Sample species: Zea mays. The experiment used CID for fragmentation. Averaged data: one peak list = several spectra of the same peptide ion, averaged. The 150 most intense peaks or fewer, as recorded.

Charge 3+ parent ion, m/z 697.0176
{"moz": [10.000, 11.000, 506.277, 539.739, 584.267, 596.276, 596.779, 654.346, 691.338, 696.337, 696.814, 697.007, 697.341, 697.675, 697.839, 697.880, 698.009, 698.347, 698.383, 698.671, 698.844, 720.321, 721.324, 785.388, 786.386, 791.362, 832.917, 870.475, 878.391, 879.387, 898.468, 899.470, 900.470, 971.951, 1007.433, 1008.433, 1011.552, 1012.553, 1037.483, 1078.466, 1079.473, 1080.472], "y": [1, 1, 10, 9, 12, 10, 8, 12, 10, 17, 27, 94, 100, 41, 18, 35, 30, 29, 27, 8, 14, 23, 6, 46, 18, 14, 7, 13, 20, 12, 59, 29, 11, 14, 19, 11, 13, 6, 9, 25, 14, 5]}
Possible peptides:
#1 GITRPEMIIAESAHSAYDK [99%]
Monoisotopic mass: 2088.0310 Da; Cleavages seen: 10 of 18; Residues whose order the peaks leave open: G1-E6, H14-A16, Y17-D18
Explained peaks: 697.341 (prec+++ iso1) | 697.007 (prec+++) | 898.468 (b8) | 785.388 (b7) | 697.675 (prec+++ iso2) | 698.009 (prec+++ iso3) | 899.470 (b8 iso1) | 1078.466 (y10) | 720.321 (y6) | 878.391 (y8) | 1007.433 (y9) | 786.386 (b7 iso1) | 791.362 (y7) | 1079.473 (y10 iso1) | 971.951 (b18++) | 1011.552 (b9) | 870.475 (a8) | 654.346 (b6) | 879.387 (y8 iso1) | 900.470 (b8 iso2) | 1008.433 (y9 iso1) | 596.276 (y11++) | 691.338 (prec-NH3+++) | 506.277 (b9++) | 539.739 (y10++) | 596.779 (y11++ iso1) | 832.917 (b16++) | 721.324 (y6 iso1) | 1012.553 (b9 iso1) | 1080.472 (y10 iso2)